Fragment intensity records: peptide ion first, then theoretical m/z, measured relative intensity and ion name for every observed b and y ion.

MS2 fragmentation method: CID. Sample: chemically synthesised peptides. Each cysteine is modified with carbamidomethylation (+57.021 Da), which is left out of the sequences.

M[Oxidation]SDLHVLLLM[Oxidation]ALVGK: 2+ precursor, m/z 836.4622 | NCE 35
235.0747 1 b2
303.2027 16 y3
350.1017 15 b3
374.2253 1 y7++
406.7022 1 b7++
416.2867 8 y4
463.1857 10 b4
463.2442 10 b8++
487.3094 12 y9++
487.3239 12 y5
593.3040 19 b10++
600.2446 46 b5
605.3730 18 y11++
628.8225 45 b11++
634.3593 21 y6
661.9150 21 y12++
685.3646 14 b12++
699.3130 59 b6
719.4285 12 y13++
734.8987 8 b13++
747.4433 40 y7
762.9445 14 y14++
763.4095 12 b14++
812.3971 46 b7
860.5274 38 y8
925.4811 36 b8
973.6115 100 y9
1038.5652 33 b9
1072.6798 58 y10
1185.6006 14 b10
1209.7388 44 y11
1256.6377 16 b11
1322.8229 9 y12
1369.7218 24 b12
1437.8497 1 y13
1468.7902 35 b13
1524.8818 4 y14
1525.8116 8 b14

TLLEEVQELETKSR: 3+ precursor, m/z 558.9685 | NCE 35
175.1190 1 y1
215.1390 59 b2
246.1505 1 y4++
262.1510 2 y2
310.6718 6 y5++
328.2231 13 b3
367.2138 4 y6++
390.2459 1 y3
431.7351 4 y7++
457.2657 7 b4
491.2936 2 y4
495.7644 7 y8++
545.2986 20 y9++
586.3083 3 b5
609.8199 57 y10++
620.3362 2 y5
674.3412 100 y11++
685.3767 2 b6
707.3772 1 b12++
750.8932 1 b13++
787.4252 12 y13++
813.4352 1 b7
862.4629 1 y7
942.4778 1 b8
990.5214 1 y8
1055.5619 1 b9
1089.5898 1 y9
1184.6045 1 b10
1218.6324 1 y10
1285.6522 1 b11

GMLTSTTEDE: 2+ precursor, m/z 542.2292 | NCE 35
189.0692 5 b2
263.0874 30 y2
302.1533 11 b3
392.1300 4 y3
403.2010 11 b4
490.2330 7 b5
493.1776 100 y4
591.2807 44 b6
594.2253 5 y5
681.2574 10 y6
692.3284 11 b7
782.3051 22 y7
821.3710 22 b8
895.3891 14 y8
936.3979 40 b9

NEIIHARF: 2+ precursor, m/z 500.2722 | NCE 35
166.0863 5 y1
244.0928 49 b2
265.6453 10 y4++
304.1635 1 b5++
322.1874 14 y2
357.1768 84 b3
378.7294 48 y6++
393.2245 28 y3
417.7327 52 b7++
443.2507 13 y7++
470.2609 20 b4
530.2834 88 y4
607.3198 11 b5
643.3674 100 y5
678.3569 6 b6
756.4515 54 y6
834.4581 3 b7
885.4941 1 y7